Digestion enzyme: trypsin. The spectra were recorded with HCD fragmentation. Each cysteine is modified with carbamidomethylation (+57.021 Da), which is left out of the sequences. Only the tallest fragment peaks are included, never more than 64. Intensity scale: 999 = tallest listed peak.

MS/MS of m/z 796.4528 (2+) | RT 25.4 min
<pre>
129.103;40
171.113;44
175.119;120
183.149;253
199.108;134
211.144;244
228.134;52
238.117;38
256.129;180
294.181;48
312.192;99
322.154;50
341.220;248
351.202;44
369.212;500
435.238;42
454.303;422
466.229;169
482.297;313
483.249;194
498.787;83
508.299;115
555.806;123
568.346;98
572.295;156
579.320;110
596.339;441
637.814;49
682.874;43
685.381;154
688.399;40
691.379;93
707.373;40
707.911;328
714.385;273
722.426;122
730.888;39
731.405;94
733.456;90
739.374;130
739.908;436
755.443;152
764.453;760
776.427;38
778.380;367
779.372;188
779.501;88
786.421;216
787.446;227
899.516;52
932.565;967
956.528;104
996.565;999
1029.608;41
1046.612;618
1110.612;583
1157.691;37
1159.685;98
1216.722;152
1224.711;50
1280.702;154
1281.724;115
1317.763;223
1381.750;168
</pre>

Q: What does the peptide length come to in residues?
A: The peptide has 14 residues.

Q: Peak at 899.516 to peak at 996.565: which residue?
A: The distance between the peaks is 97.049, which fits the residue mass of proline (P), 97.053.

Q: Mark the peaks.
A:
mz,ion
175.119,y1 +R
322.154,y2 +M[+15.9949]
435.238,y3 +I
572.295,y4 +H
685.381,y5 +L
786.421,y6 +T
899.516,y7 +L
996.565,y8 +P
498.787,y8^2
1110.612,y9 +N
555.806,y9^2
1280.702,y11 +GI
1381.750,y12 +T
691.379,y12^2
739.908,y13^2 +P
211.144,b2 +LP
312.192,b3 +T
369.212,b4 +G
482.297,b5 +I
596.339,b6 +N
508.299,y4-CH4SO
722.426,y6-CH4SO
932.565,y8-CH4SO
1046.612,y9-CH4SO
1159.685,y10-CH4SO
1216.722,y11-CH4SO
1317.763,y12-CH4SO
682.874,y12-NH3^2
707.911,y13-CH4SO^2
731.405,y13-NH3^2
294.181,b3-H2O
351.202,b4-H2O
579.320,b6-NH3
183.149,a2
341.220,a4
454.303,a5
568.346,a6
764.453,parent-CH4SO^2
787.446,parent-H2O^2
171.113,internal-GI
199.108,internal-PT
228.134,internal-IN
238.117,internal-PTG-H2O
256.129,internal-PTG

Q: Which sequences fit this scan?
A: LPTGINPLTLHIM[+15.9949]R (99%)

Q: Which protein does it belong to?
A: WD repeat-containing protein 44 (WDR44, Q5JSH3), residues 377 to 390.

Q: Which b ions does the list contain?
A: b2, b3, b4, b5 and b6.

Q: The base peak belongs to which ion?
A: That peak, m/z 996.565, is y8: the last 8 residues (PLTLHIMR), charge 1+.